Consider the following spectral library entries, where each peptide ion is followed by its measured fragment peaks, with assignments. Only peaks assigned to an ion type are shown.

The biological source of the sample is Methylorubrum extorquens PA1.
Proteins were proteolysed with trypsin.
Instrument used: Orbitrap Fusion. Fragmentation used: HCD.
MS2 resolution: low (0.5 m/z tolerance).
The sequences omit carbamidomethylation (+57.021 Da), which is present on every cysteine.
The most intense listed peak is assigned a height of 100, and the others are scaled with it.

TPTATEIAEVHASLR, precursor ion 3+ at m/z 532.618
157.2 8 y1-H2O
171.2 32 a2
175.3 8 y1
199.1 27 b2
272.1 10 a3
341.8 12 y6 2+
353.2 10 b4-H2O
375.4 13 y3
406.4 8 y7 2+
441.8 12 y8 2+
446.3 46 y4
447.3 10 y4 isotope
498.3 22 y9 2+ or b10-H2O 2+
499.1 100 y14 3+
526.8 26 prec-H2O 3+
554.0 8 y10-H2O 2+
562.8 9 y10 2+
583.4 55 y5
613.5 36 y11 2+
649.0 28 y12 2+
682.6 13 y6
699.6 44 y13 2+
793.4 8 y7-H2O
811.5 14 y7
812.5 8 y7 isotope
882.5 30 y8
883.5 10 y8 isotope
896.6 8 b9-H2O
995.7 17 y9
Reliability: confident

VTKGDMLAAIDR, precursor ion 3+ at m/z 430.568
175.1 58 y1
202.3 8 y3 2+
272.2 9 y2-H2O
290.1 37 y2
316.8 9 b6 2+
373.2 7 b7 2+
403.2 54 y3
404.1 12 y3 isotope
474.3 81 y4
475.3 20 y4 isotope
500.9 12 b10 2+
545.3 100 y5
546.3 35 y5 isotope
632.4 23 b6
658.4 7 y6
745.5 19 b7
Reliability: confident

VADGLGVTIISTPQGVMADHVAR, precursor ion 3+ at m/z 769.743
143.1 12 a2
171.1 11 b2
258.2 8 a3
286.1 34 b3
327.1 8 y3-H2O
343.1 28 b4
428.3 21 a5 or y12 3+
456.4 8 b5
482.3 24 y4
485.3 9 a6
513.3 11 b6
580.3 6 y5-NH3
584.4 11 a7
590.9 100 y11 2+
597.4 9 y5
612.3 9 b7
668.4 14 y6
695.4 11 b8-H2O
741.8 24 y14 2+
799.4 30 y7
848.8 29 y16 2+
880.5 8 y8-H2O
898.3 18 y17 2+ or y8
926.5 8 y18 2+
955.6 19 y9
1180.7 55 y11
1181.7 39 y11 isotope
1368.6 9 y13
Reliability: confident

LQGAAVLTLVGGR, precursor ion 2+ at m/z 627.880
175.3 10 y1
214.1 10 a2 or y2-H2O
225.1 25 b2-NH3
242.1 54 b2
289.1 15 y3
299.2 26 b3
342.2 10 a4
388.2 8 y4
413.3 10 a5
501.3 9 y5
540.5 9 b6
562.5 37 y12-H2O 2+
602.5 41 y6
603.5 13 y6 isotope
698.5 8 y7-NH3
715.5 72 y7
716.4 12 y7 isotope
814.7 55 y8
815.7 13 y8 isotope
885.6 36 y9
886.7 9 y9 isotope
956.7 11 y10
1013.6 100 y11
1014.6 38 y11 isotope
Reliability: confident